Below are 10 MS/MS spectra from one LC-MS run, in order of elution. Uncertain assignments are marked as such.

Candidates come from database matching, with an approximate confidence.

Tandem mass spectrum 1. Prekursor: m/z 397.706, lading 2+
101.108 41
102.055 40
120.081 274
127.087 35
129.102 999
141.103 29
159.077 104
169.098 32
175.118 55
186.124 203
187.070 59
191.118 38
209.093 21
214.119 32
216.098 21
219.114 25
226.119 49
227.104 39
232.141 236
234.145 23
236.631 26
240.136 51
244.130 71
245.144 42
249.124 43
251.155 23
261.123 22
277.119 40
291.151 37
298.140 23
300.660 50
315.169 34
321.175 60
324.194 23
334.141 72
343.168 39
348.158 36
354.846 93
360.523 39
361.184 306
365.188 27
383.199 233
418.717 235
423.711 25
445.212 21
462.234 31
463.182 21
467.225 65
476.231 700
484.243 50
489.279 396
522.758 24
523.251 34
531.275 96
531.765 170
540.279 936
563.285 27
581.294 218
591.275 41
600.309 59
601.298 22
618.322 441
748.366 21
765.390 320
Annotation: 101.108 (immonium K), 129.102 (y1-H2O), 186.124 (a2), 214.119 (b2), 234.145 (y2), 291.151 (y5^2), 321.175 (y3), 484.243 (y4), 563.285 (y5-H2O), 581.294 (y5)
Shortlist:
- NVPYSSK (strong, 90%)
Modified residues: none
Precursor neutral mass: 793.397 Da

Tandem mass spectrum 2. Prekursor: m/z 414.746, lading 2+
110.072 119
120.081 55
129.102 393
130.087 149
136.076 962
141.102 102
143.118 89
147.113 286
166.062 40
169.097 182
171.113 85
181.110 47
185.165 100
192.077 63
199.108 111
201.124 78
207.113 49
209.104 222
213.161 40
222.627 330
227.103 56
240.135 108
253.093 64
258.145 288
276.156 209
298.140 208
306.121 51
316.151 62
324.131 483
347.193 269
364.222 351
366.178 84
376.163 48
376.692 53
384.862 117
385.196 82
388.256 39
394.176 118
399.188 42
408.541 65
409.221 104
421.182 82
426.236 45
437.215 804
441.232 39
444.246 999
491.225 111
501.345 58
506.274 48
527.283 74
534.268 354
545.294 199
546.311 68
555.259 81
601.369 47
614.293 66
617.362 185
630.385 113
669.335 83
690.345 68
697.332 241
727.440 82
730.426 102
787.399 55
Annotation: 129.102 (y1-H2O), 130.087 (y1-NH3), 147.113 (y1), 171.113 (a2), 199.108 (b2), 258.145 (y2-NH3), 364.222 (y6^2), 388.256 (y3), 441.232 (b4), 501.345 (y4), 630.385 (y5), 727.440 (y6)
Shortlist:
- TPELIQK (very strong, 99%)
Modified residues: none
Precursor neutral mass: 827.477 Da
Probable co-eluting peptide: AHDLPYTPAEK, charge 3, m/z 414.54; its peaks: 209.104 (b2), 276.156 (y2), 324.131 (b3), 347.193 (y3), 437.215 (b4), 444.246 (y4), 534.268 (b5), 545.294 (y5), 697.332 (b6)

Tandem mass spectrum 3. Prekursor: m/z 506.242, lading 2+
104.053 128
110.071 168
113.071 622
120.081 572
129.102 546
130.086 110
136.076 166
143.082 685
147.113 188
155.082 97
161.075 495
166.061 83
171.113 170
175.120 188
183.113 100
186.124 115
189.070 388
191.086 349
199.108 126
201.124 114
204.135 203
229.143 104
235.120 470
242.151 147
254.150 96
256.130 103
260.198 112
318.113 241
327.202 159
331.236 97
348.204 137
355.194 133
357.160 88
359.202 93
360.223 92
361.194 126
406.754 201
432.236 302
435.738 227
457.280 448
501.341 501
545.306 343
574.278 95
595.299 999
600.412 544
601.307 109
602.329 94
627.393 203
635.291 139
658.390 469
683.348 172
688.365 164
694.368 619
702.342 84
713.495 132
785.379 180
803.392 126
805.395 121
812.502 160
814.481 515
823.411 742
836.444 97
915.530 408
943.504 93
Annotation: 104.053 (immonium M), 136.076 (immonium Y), 161.075 (a2), 175.120 (y1), 189.070 (b2), 318.113 (b3), 432.236 (y3), 595.299 (y4), 694.368 (y5), 805.395 (y6-H2O), 823.411 (y6)
Shortlist:
- GMEVYAWR (very strong, 99%)
Modified residues: none
Precursor neutral mass: 1010.469 Da

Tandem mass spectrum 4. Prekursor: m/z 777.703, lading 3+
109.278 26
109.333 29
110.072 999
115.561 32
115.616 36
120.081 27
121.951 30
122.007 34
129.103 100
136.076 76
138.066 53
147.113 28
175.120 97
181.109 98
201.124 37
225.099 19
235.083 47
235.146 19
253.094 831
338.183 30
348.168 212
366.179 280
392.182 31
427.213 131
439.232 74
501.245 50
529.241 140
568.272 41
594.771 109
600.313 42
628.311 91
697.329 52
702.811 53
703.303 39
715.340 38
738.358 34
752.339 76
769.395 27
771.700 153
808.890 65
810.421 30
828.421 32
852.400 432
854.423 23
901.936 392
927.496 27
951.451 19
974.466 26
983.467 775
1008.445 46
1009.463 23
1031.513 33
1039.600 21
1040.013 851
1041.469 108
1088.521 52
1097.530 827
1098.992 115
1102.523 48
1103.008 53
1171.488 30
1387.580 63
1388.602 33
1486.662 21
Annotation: 110.072 (immonium H), 136.076 (immonium Y), 175.120 (y1), 201.124 (int. SL), 225.099 (a2), 235.083 (b2-H2O), 253.094 (b2), 338.183 (a3), 348.168 (b3-H2O), 366.179 (b3), 392.182 (int. DIY), 427.213 (y6^2), 439.232 (y3), 501.245 (a4), 529.241 (b4), 568.272 (y4), 594.771 (y9^2), 600.313 (a5), 628.311 (b5), 702.811 (y11^2), 715.340 (b6), 752.339 (y12^2), 771.700 (prec-H2O^3), 808.890 (y13^2), 810.421 (b7-H2O), 828.421 (b7), 852.400 (y14^2), 901.936 (y15^2), 927.496 (b8), 974.466 (y16-H2O^2), 983.467 (y16^2), 1008.445 (y8-NH3), 1040.013 (y17^2), 1088.521 (y18-H2O^2), 1097.530 (y18^2), 1387.580 (y11-NH3), 1486.662 (y12-NH3)
Shortlist:
- HDIYVSLVSEYGDREEYTR (very strong, 99%)
Modified residues: none
Precursor neutral mass: 2330.087 Da

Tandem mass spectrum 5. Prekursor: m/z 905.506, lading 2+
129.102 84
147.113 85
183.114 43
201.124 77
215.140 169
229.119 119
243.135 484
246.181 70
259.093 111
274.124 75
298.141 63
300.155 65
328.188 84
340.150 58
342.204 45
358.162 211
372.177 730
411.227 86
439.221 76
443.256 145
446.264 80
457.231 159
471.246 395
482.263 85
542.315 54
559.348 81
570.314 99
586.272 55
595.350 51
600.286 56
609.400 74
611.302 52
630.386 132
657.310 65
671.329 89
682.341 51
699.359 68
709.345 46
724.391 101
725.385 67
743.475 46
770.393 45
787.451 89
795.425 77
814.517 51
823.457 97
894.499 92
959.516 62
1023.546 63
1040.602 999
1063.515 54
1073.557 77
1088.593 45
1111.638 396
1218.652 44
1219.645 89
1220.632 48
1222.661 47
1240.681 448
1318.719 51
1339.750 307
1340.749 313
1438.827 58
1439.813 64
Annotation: 129.102 (y1-H2O), 147.113 (y1), 201.124 (y2-NH3), 215.140 (a2), 229.119 (int. EV), 243.135 (b2), 259.093 (int. EE), 298.141 (int. EAP), 300.155 (int. VEA), 328.188 (int. EVV), 340.150 (int. EEV-H2O), 342.204 (int. LEV), 358.162 (int. EEV), 372.177 (b3), 411.227 (int. PEAI), 446.264 (y4), 457.231 (int. EEVV), 471.246 (b4), 482.263 (int. PEAIA), 542.315 (y5-NH3), 559.348 (y5), 570.314 (b5), 595.350 (int. PEAIAL), 630.386 (y6), 699.359 (b6), 743.475 (y7), 770.393 (b7), 1040.602 (y10), 1111.638 (y11), 1222.661 (y12-H2O), 1240.681 (y12), 1339.750 (y13), 1340.749 (y13 M+1), 1438.827 (y14)
Shortlist:
- IEEVVEAPEAIALEVAK (strong, 90%)
Modified residues: none
Precursor neutral mass: 1808.997 Da

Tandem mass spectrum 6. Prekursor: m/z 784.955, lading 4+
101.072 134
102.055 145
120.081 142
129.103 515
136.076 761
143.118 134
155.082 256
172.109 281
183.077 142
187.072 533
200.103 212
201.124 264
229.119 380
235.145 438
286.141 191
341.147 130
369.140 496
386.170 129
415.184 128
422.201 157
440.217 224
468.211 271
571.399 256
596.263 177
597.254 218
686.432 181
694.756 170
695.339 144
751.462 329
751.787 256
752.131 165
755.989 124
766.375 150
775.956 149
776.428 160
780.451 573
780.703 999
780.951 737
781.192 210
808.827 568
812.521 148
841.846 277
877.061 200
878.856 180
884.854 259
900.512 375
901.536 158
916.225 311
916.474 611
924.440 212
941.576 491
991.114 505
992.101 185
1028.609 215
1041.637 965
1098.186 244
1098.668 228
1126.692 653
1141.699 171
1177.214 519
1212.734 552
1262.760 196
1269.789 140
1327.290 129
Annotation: 101.072 (a1), 102.055 (immonium E), 172.109 (a2), 183.077 (b2-NH3), 187.072 (int. GE), 200.103 (b2), 201.124 (int. TV), 229.119 (int. EV), 286.141 (int. GEV), 369.140 (b4-NH3), 386.170 (b4), 415.184 (int. GEVE), 468.211 (b5-NH3), 571.399 (y5), 596.263 (b6-H2O), 597.254 (b6-NH3), 686.432 (y6), 694.756 (y18^3), 695.339 (b7-H2O), 751.462 (y20^3), 755.989 (y13^2), 766.375 (b8-H2O), 780.451 (prec-H2O^4), 780.703 (prec-NH3^4), 780.951 (prec-NH3^4 M+1), 808.827 (y22^3), 812.521 (y14^2), 841.846 (y23^3), 877.061 (y15^2), 884.854 (y24^3), 900.512 (y8), 924.440 (b10-H2O), 941.576 (y16^2), 991.114 (y17^2), 1028.609 (y9), 1041.637 (y18^2), 1098.186 (y19^2), 1126.692 (y20^2), 1141.699 (y10), 1177.214 (y21^2), 1212.734 (y22^2), 1269.789 (y11)
Shortlist:
- QAGEVEVATGLTVEELKLKIKDVDALVIR (very strong, 99%)
Modified residues: none
Precursor neutral mass: 3135.791 Da

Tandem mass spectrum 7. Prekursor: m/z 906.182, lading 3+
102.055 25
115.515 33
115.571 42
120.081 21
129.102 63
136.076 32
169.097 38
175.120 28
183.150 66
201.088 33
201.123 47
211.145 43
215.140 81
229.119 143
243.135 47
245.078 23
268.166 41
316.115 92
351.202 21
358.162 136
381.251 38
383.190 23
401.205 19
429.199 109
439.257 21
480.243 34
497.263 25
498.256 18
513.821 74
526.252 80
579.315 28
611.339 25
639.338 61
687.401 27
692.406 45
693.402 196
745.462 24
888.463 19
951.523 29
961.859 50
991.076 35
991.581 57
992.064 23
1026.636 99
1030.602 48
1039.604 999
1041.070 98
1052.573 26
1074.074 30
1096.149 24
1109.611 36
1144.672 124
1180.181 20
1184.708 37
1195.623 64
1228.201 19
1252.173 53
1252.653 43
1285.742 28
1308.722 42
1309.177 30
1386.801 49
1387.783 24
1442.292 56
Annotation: 102.055 (immonium E), 169.097 (int. AP), 175.120 (y1), 183.150 (int. PI-CO), 201.088 (int. EA), 201.123 (a2), 211.145 (int. PI), 215.140 (int. IT), 229.119 (b2), 243.135 (int. EL), 245.078 (int. DE), 316.115 (int. DEA), 351.202 (int. PPGV), 358.162 (b3), 401.205 (a4), 429.199 (b4), 480.243 (int. PPGVE), 498.256 (a5), 513.821 (y9^2), 526.252 (b5), 579.315 (int. PPGVEV), 611.339 (a6), 639.338 (b6), 745.462 (y6), 991.076 (y19^2), 991.581 (y19^2 M+1), 1026.636 (y9), 1030.602 (y20-H2O^2), 1039.604 (y20^2), 1096.149 (y21^2), 1144.672 (y22^2), 1180.181 (y23^2), 1184.708 (y11), 1285.742 (y12), 1386.801 (y13)
Shortlist:
- LDEAPIPPGVEVITTGTPALSELLKR (weak, 60%)
- LDEAPIPPGVEVITTGTPALSELIKR (very weak, 30%)
Precursor neutral mass: 2715.524 Da

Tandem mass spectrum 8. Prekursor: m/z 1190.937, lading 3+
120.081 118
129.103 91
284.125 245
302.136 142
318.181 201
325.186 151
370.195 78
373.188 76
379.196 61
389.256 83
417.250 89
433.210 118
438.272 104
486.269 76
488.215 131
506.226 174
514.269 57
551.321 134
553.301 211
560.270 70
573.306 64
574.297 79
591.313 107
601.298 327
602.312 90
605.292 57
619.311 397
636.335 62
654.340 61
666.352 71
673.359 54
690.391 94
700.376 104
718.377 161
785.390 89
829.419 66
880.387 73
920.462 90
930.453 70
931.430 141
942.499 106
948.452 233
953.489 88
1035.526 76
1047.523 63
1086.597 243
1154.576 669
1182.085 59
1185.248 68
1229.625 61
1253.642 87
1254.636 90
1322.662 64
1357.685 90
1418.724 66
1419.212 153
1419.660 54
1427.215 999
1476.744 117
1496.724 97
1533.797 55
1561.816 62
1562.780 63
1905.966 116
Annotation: 120.081 (immonium F), 129.103 (y1-H2O), 284.125 (b3-H2O), 302.136 (b3), 318.181 (int. FGL), 325.186 (int. PLN), 417.250 (int. VFGL), 438.272 (int. PLNI), 488.215 (b5-H2O), 506.226 (b5), 551.321 (y4), 553.301 (int. PLNID), 591.313 (a6), 601.298 (b6-H2O), 619.311 (b6), 666.352 (y5), 700.376 (b7-H2O), 718.377 (b7), 829.419 (y6), 942.499 (y7), 953.489 (y16^2), 1154.576 (y9), 1185.248 (prec-NH3^3), 1253.642 (y10), 1254.636 (y10 M+1), 1427.215 (y24^2), 1476.744 (y25^2), 1496.724 (y12), 1561.816 (y27^2), 1905.966 (y16)
Shortlist:
- DSVFGLVPLNIDTMYPLAQNEVPDLYDFEKK (strong, 90%)
Modified residues: none
Precursor neutral mass: 3569.789 Da

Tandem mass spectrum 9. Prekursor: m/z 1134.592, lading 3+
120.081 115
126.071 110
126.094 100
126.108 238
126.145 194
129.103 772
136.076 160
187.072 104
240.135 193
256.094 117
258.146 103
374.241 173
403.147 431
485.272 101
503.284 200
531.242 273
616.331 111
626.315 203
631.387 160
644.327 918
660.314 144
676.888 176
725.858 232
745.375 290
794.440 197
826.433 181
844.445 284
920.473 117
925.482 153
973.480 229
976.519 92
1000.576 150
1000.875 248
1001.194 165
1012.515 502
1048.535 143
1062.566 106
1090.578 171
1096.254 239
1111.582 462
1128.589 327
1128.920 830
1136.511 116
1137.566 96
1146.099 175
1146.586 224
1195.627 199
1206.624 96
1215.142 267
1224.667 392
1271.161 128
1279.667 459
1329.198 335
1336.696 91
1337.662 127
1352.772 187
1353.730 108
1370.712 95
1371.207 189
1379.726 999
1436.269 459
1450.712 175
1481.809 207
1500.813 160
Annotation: 129.103 (y1-H2O), 136.076 (immonium Y), 187.072 (int. GE), 240.135 (int. EK-H2O), 256.094 (b3-H2O), 258.146 (int. EK), 374.241 (y3), 403.147 (b4), 485.272 (y4-H2O), 503.284 (y4), 531.242 (b5), 616.331 (a6), 626.315 (b6-H2O), 631.387 (y5), 644.327 (b6), 660.314 (b12-H2O^2), 676.888 (y11^2), 725.858 (b13^2), 745.375 (b7), 794.440 (y6), 826.433 (b8-H2O), 844.445 (b8), 925.482 (y7), 973.480 (b9), 976.519 (y16^2), 1012.515 (y8), 1062.566 (y27^3), 1111.582 (y9), 1128.589 (prec-H2O^3), 1128.920 (prec-NH3^3), 1137.566 (b20-NH3^2), 1146.099 (b20^2), 1195.627 (b21^2), 1206.624 (y20-NH3^2), 1215.142 (y20^2), 1224.667 (y10), 1271.161 (y21-NH3^2), 1279.667 (y21^2), 1329.198 (y22^2), 1352.772 (y11), 1370.712 (y23-H2O^2), 1371.207 (y23-NH3^2), 1379.726 (y23^2), 1436.269 (y24^2), 1450.712 (b13), 1481.809 (y12)
Shortlist:
- DTGEKITVEYSNILEEVEKIVSMYKENLK (very strong, 99%)
Modified residues: none
Precursor neutral mass: 3400.754 Da

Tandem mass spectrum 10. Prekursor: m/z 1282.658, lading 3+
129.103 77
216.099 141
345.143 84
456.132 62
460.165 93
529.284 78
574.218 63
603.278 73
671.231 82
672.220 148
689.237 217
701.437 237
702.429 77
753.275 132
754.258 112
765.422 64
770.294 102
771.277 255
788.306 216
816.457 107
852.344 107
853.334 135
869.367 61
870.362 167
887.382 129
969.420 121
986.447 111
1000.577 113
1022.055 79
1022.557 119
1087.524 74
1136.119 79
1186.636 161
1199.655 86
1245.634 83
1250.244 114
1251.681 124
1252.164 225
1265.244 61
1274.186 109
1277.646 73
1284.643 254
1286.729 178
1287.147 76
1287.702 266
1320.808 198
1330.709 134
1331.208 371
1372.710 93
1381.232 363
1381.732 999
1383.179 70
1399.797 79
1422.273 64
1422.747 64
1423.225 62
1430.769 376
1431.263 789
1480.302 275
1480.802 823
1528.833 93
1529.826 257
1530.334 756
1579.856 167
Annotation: 129.103 (y1-H2O), 216.099 (b2), 345.143 (b3), 460.165 (b4), 574.218 (b5), 671.231 (b6-H2O), 672.220 (b6-NH3), 689.237 (b6), 701.437 (y6), 770.294 (b7-H2O), 771.277 (b7-NH3), 788.306 (b7), 816.457 (y7), 869.367 (b8-H2O), 870.362 (b8-NH3), 887.382 (b8), 969.420 (b9-NH3), 986.447 (b9), 1000.577 (y9), 1022.055 (y19^2), 1022.557 (y19^2 M+1), 1199.655 (y11), 1251.681 (y23^2), 1286.729 (y12), 1330.709 (y25^2), 1331.208 (y25^2 M+1), 1372.710 (y26-NH3^2), 1381.232 (y26^2), 1381.732 (y26^2 M+1), 1399.797 (y13), 1422.273 (y27-NH3^2), 1430.769 (y27^2), 1431.263 (y27^2 M+1), 1480.302 (y28^2), 1480.802 (y28^2 M+1), 1528.833 (y14), 1529.826 (y29^2), 1530.334 (y29^2 M+1)
Shortlist:
- TNEDNDVVVVTSAMTQVTNSLVEISAQALDVRDIAK (very strong, 99%)
Modified residues: none
Precursor neutral mass: 3844.952 Da

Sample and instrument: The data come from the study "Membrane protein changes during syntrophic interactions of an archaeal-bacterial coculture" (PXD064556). The study's record names Nitratidesulfovibrio vulgaris str. Hildenborough and Methanococcus maripaludis S2. Experimental condition: treatment: monoculture; material: whole cells; medium: CCMA medium, anaerobic, 37 °C; time: stationary phase. Protein digestion was performed with trypsin. The instrument in this experiment was Orbitrap Exploris 480; ions were fragmented by HCD.